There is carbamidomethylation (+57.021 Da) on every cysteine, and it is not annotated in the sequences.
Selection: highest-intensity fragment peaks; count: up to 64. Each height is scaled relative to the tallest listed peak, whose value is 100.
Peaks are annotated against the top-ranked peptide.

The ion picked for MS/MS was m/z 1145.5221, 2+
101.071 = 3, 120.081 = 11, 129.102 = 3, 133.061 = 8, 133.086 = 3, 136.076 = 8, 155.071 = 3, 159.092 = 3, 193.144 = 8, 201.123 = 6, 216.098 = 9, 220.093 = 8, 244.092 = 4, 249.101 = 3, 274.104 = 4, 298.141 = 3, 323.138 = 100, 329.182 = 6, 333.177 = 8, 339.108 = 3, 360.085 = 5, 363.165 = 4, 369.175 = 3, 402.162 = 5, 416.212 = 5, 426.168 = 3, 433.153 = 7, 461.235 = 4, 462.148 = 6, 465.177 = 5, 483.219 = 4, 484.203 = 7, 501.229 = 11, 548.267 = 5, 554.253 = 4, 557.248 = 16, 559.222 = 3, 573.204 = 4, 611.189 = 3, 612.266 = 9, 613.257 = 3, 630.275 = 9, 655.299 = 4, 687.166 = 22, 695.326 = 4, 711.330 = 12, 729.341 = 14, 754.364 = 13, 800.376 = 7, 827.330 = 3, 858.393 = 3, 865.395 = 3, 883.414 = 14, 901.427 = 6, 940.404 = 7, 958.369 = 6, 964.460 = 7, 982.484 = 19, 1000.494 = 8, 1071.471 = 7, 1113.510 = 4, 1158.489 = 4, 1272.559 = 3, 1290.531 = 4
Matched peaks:
- y1 +N, 133.061
- y2 +S, 220.093
- y3 +L, 333.177
- y4 +Q, 461.235
- y5 +S, 548.267
- y7 +YF, 858.393
- b6, 630.275
- b7 +V, 729.341
- b8 +A, 800.376
- b9 +T, 901.427
- b10 +V, 1000.494
- b3-H2O, 298.141
- b4-H2O, 369.175
- b5-H2O, 484.203
- b6-H2O, 612.266
- b7-H2O, 711.330
- b9-H2O, 883.414
- b10-H2O, 982.484
- a2, 201.123
- SAD internal, 274.104
- SQL internal, 329.182
- FSQ internal, 363.165
- SADQ internal, 402.162
- SQLS internal, 416.212
- DYF internal, 426.168
- MWD internal, 433.153
- WDY internal, 465.177
- Imm-Q, 101.071
- Imm-F, 120.081
- Imm-Y, 136.076
- Imm-W, 159.092
Call: EVSADQVATVMWDYFSQLSN
Conf.: very strong, 99%
PTMs: none
Monoisotopic mass: 2289.0260 Da
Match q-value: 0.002
Species: Homo sapiens
Measured neutral mass: 2289.030 Da

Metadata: Taxon: Homo sapiens. Sample conditions: material: jejunum biopsy tissue; extract: peptides, guanidine HCl homogenate, acetonitrile precipitation, HLB solid phase extraction, reduced and alkylated. Note that the peptides were measured with no protease digestion. The measurements were made on Q Exactive.